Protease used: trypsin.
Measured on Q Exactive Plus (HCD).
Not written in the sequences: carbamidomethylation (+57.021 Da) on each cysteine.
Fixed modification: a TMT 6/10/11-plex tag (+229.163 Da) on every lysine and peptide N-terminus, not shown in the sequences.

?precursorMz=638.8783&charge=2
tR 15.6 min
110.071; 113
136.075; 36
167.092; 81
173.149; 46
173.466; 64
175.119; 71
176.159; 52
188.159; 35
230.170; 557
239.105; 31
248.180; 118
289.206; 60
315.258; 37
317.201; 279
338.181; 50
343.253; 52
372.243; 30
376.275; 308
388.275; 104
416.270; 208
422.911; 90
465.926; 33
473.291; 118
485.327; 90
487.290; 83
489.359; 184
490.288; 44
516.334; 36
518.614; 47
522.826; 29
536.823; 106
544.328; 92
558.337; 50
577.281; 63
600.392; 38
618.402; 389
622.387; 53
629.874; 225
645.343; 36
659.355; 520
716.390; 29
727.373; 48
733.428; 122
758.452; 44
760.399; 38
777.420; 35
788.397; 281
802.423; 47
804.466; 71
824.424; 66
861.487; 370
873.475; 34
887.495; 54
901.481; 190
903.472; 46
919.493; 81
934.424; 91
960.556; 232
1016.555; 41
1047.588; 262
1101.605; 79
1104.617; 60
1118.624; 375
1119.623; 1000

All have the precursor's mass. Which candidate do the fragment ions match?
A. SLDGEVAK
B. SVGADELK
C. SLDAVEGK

B, peptide SVGADELK. b and y ions matched to peaks: 4 for A, 14 for B and 4 for C.

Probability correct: 0.99
Peak assignments:
  230.170 whole tag
  289.206 a1
  317.201 b1
  376.275 y1
  388.275 a2
  416.270 b2
  473.291 b3
  489.359 y2
  516.334 a4
  544.328 b4
  600.392 y3-H2O
  618.402 y3
  629.874 prec-H2O^2
  659.355 b5
  733.428 y4
  760.399 a6
  788.397 b6
  804.466 y5
  861.487 y6
  901.481 b7
  960.556 y7